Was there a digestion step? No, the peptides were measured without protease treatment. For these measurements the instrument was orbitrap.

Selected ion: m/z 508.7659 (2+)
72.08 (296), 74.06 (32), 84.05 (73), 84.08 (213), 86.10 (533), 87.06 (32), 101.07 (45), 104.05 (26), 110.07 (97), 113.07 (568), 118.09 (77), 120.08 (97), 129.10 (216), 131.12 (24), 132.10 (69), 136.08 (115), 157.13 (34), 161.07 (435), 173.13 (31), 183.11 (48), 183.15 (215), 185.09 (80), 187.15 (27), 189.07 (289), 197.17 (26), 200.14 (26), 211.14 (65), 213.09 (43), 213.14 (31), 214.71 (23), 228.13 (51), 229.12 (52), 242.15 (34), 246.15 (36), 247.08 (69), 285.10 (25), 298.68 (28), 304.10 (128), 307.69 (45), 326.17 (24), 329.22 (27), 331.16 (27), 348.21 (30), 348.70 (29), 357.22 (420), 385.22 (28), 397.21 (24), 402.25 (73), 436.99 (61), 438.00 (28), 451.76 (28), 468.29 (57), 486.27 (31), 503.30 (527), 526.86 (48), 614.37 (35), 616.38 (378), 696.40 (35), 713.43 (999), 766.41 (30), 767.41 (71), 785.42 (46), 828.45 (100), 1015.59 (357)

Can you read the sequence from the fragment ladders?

Precursor record: m/z 508.7659 | charge 2+ | neutral mass 1015.517 Da.

The y series goes from the C-terminus, and its starting value is water plus a proton (19.018):
y1 118.09: +99.07 = V
y2 246.15: +128.06 = Q
y3 402.25: +156.10 = R
y4 503.30: +101.05 = T
y5 616.38: +113.08 = L/I
y6 713.43: +97.05 = P
y7 828.45: +115.02 = D
Last y ion to MH+: 188.07 = a gap, perhaps G + M, or S + T

b series, read from the N-terminus, beginning at a proton (1.007):
b2 189.07: +188.06 = a gap, perhaps G + M, or S + T
b3 304.10: +115.03 = D

Together the steps give (188.06 Da)DPLTRQV, with each open stretch written as its mass. L stands for leucine or isoleucine, which have the same mass.

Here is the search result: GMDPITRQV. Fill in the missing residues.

The gap of 188.06 is GM, calculated 188.062.
The whole peptide comes to 1015.512 Da, against 1015.517 measured.

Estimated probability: 99%
Peaks accounted for:
| m/z | ion |
|---|---|
| 72.08 | V immonium |
| 74.06 | T immonium |
| 84.05 | Q-NH3 immonium |
| 86.10 | L/I immonium |
| 101.07 | Q immonium |
| 104.05 | M immonium |
| 118.09 | y1 |
| 161.07 | a2 |
| 183.15 | internal-PI-CO |
| 185.09 | internal-DP-CO |
| 189.07 | b2 |
| 211.14 | internal-PI |
| 213.09 | internal-DP |
| 228.13 | y2-H2O |
| 229.12 | y2-NH3 |
| 246.15 | y2 |
| 247.08 | internal-MD |
| 304.10 | b3 |
| 326.17 | internal-DPI |
| 348.21 | y6-H2O²⁺ |
| 348.70 | y6-NH3²⁺ |
| 357.22 | y6²⁺ |
| 385.22 | y3-NH3 |
| 402.25 | y3 |
| 468.29 | internal-PITR |
| 486.27 | y4-NH3 |
| 503.30 | y4 |
| 616.38 | y5 |
| 696.40 | y6-NH3 |
| 713.43 | y6 |
| 828.45 | y7 |